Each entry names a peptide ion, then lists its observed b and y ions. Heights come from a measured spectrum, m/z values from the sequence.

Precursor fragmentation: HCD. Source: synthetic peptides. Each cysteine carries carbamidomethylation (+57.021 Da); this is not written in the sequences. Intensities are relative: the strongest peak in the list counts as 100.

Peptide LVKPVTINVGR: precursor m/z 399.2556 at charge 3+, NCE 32
175.119 19 "y1"
213.160 8 "b2"
232.140 28 "y2"
331.209 28 "y3"
445.252 100 "y4"
492.303 6 "y9(2+)"
537.376 4 "b5"
558.336 25 "y5"
638.424 22 "b6"
659.383 21 "y6"
758.452 9 "y7"
855.505 29 "y8"

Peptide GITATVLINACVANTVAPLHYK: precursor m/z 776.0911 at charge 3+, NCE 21
171.113 14 "b2"
272.160 12 "b3"
310.176 5 "y2"
343.198 7 "b4"
444.245 12 "b5"
543.314 12 "b6"
656.398 12 "b7"
657.372 16 "y5"
722.374 7 "y13(2+)"
728.409 12 "y6"
769.482 5 "b8"
779.396 30 "y14(2+)"
835.938 53 "y15(2+)"
892.480 100 "y16(2+)"
942.014 49 "y17(2+)"
992.538 63 "y18(2+)"
1028.056 30 "y19(2+)"
1078.580 40 "y20(2+)"
1113.605 5 "y10"

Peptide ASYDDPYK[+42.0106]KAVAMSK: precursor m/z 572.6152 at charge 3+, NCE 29
147.113 9 "y1"
159.076 24 "b2"
234.145 18 "y2"
365.185 6 "y3"
367.715 4 "y7(2+)"
436.222 12 "y4"
452.768 4 "y8(2+)"
534.299 7 "y9(2+)"
535.291 6 "y5"
552.194 1 "b5"
582.826 100 "y10(2+)"
606.328 11 "y6"
640.339 36 "y11(2+)"
697.853 58 "y12(2+)"
734.423 11 "y7"
779.385 59 "y13(2+)"
822.901 25 "y14(2+)"
904.528 7 "y8"
1067.592 3 "y9"
1164.645 6 "y10"

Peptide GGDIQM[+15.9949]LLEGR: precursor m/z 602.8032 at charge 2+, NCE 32
115.050 9 "b2"
175.119 12 "y1"
230.077 100 "b3"
232.140 91 "y2"
343.161 33 "b4"
361.183 90 "y3"
431.726 14 "y7(2+)"
471.220 8 "b5"
474.267 83 "y4"
488.268 7 "y8(2+)"
587.351 82 "y5"
618.255 8 "b6"
731.339 6 "b7"
734.387 86 "y6"
844.423 10 "b8"
862.445 81 "y7"
975.529 5 "y8"
1090.556 1 "y9"

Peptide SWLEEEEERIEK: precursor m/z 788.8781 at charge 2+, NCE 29
147.113 18 "y1"
274.119 100 "b2"
276.155 6 "y2"
387.203 22 "b3"
516.245 8 "b4"
545.341 6 "y4"
595.780 7 "y9(2+)"
652.322 50 "y10(2+)"
674.383 14 "y5"
745.362 10 "y11(2+)"
803.426 15 "y6"
932.468 36 "y7"
1061.511 49 "y8"
1190.554 71 "y9"
1301.601 7 "b10"
1303.638 63 "y10"
1430.643 17 "b11"

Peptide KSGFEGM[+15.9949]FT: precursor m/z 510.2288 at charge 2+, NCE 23
120.066 54 "y1"
216.134 3 "b2"
267.134 62 "y2"
303.648 1 "b6(2+)"
377.165 27 "b7(2+)"
414.169 1 "y3"
420.224 8 "b4"
450.700 9 "b8(2+)"
471.191 5 "y4"
549.267 16 "b5"
600.233 3 "y5"
606.288 10 "b6"
753.324 100 "b7"
804.323 1 "y7"
891.355 2 "y8"
900.392 62 "b8"

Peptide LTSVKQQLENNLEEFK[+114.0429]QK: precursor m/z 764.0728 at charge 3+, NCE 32
147.113 19 "y1"
215.139 45 "b2"
275.171 15 "y2"
302.171 4 "b3"
393.229 4 "b7(2+)"
401.239 4 "b4"
514.293 3 "b9(2+)"
517.309 41 "y3"
518.277 10 "y7(2+)"
571.314 13 "b10(2+)"
575.299 4 "y8(2+)"
628.336 15 "b11(2+)"
657.393 13 "b6"
664.378 46 "y4"
684.878 6 "b12(2+)"
785.452 30 "b7"
793.420 57 "y5"
898.536 14 "b8"
922.463 100 "y6"
945.489 8 "y14(2+)"
1027.578 15 "b9"
1035.547 31 "y7"
1038.540 11 "y16(2+)"
1141.621 7 "b10"
1149.590 18 "y8"
1255.664 5 "b11"
1263.633 14 "y9"
1392.675 10 "y10"

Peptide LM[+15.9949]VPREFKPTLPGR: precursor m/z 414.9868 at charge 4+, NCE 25
165.100 23 "y3(2+)"
175.119 8 "y1"
221.642 1 "y4(2+)"
232.140 6 "y2"
261.127 17 "b2"
307.178 1 "b5(2+)"
320.692 39 "y6(2+)"
329.193 100 "y3"
360.195 3 "b3"
384.740 2 "y7(2+)"
405.890 3 "b10(3+)"
433.251 17 "y11(3+)"
442.277 15 "y4"
443.585 4 "b11(3+)"
458.274 3 "y8(2+)"
466.273 67 "y12(3+)"
509.281 16 "b8(2+)"
515.285 80 "y13(3+)"
543.325 10 "y5"
608.331 4 "b10(2+)"
640.378 29 "y6"
649.372 13 "y11(2+)"
664.873 1 "b11(2+)"
889.460 2 "b7"
1017.555 1 "b8"

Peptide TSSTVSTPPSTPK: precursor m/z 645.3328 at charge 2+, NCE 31
147.113 2 "y1"
189.087 23 "b2"
244.166 13 "y2"
276.119 4 "b3"
345.213 4 "y3"
377.167 6 "b4"
476.235 4 "b5"
529.298 6 "y5"
626.351 100 "y6"
727.398 27 "y7"
761.368 6 "b8"
814.430 95 "y8"
913.499 26 "y9"
1014.547 13 "y10"
1101.579 13 "y11"

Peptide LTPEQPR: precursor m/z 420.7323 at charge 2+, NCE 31
175.119 5 "y1"
215.139 16 "b2"
272.172 10 "y2"
313.666 85 "y5(2+)"
364.190 3 "y6(2+)"
400.230 24 "y3"
529.273 32 "y4"
626.326 100 "y5"
727.373 3 "y6"

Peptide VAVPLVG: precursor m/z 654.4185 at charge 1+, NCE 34
171.113 22 "b2"
175.108 15 "y2"
270.181 10 "b3"
288.192 9 "y3"
367.234 7 "b4"
385.245 100 "y4"
480.318 24 "b5"
484.313 6 "y5"
579.386 4 "b6"

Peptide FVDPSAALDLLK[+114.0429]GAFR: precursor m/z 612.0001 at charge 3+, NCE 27
175.119 5 "y1"
247.144 40 "b2"
322.187 8 "y2"
346.696 4 "y5(2+)"
362.171 29 "b3"
393.224 3 "y3"
403.238 3 "y6(2+)"
450.246 38 "y4"
459.780 4 "y7(2+)"
517.293 3 "y8(2+)"
573.835 1 "y9(2+)"
609.354 4 "y10(2+)"
617.293 2 "b6"
644.872 6 "y11(2+)"
688.388 7 "y12(2+)"
692.384 27 "y5"
736.915 89 "y13(2+)"
794.428 100 "y14(2+)"
801.414 2 "b8"
805.468 16 "y6"
843.962 10 "y15(2+)"
916.441 6 "b9"
918.552 9 "y7"
1029.525 4 "b10"
1033.579 22 "y8"
1146.663 12 "y9"
1217.700 9 "y10"
1288.737 3 "y11"
1375.769 2 "y12"

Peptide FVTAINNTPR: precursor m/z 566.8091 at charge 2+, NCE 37
175.119 5 "y1"
247.144 28 "b2"
272.172 14 "y2"
348.192 8 "b3"
373.219 8 "y3"
419.229 2 "b4"
487.262 10 "y4"
601.305 45 "y5"
714.389 38 "y6"
785.426 32 "y7"
886.474 100 "y8"
985.543 5 "y9"